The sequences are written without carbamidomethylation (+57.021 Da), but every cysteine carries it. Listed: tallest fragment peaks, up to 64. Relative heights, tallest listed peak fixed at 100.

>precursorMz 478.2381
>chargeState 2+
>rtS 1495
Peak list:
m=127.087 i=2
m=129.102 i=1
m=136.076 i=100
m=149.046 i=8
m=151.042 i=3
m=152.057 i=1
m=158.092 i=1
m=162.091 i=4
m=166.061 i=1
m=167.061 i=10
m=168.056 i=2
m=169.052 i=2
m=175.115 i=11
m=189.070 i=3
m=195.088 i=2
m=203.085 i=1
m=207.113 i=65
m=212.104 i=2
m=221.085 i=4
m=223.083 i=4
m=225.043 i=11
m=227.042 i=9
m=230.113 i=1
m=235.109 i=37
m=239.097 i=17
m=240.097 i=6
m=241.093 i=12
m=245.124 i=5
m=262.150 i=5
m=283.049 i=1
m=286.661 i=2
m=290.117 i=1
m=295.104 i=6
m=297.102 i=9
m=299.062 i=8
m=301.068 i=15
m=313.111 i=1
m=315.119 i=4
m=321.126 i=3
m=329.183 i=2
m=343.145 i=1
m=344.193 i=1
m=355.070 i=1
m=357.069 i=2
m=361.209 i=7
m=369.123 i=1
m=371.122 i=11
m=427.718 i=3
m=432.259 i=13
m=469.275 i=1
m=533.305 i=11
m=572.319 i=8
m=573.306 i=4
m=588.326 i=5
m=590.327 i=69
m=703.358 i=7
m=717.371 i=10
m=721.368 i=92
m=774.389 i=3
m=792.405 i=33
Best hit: YAMGTAVSR (0.99)
Molecular formula: C40H66N12O13S; Precursor error: +2.5 ppm; Explained intensity: 70%; Backbone bonds with an ion: 6 of 8; Protein's organism: Brucella abortus
Marked peaks: 262.150: y2+; 432.259: y4+; 533.305: y5+; 590.327: y6+; 721.368: y7+; 792.405: y8+; 235.109: b2+; 158.092: y1-NH3+; 245.124: y2-NH3+; 344.193: y3-NH3+; 572.319: y6-H2O+; 573.306: y6-NH3+; 286.661: y6-H2O++; 703.358: y7-H2O+; 774.389: y8-H2O+; 207.113: a2+; 189.070: internal-MG; 203.085: internal-AM; 212.104: internal-GTA-H2O; 230.113: internal-GTA; 290.117: internal-MGT; 329.183: internal-GTAV; 136.076: immonium Y

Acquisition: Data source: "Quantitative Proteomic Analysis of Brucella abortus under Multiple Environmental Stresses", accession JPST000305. The analysed material came from Brucella abortus. Sample conditions: strain: 104-M; material: cells. The protease here was trypsin. Spectra were acquired on Q Exactive.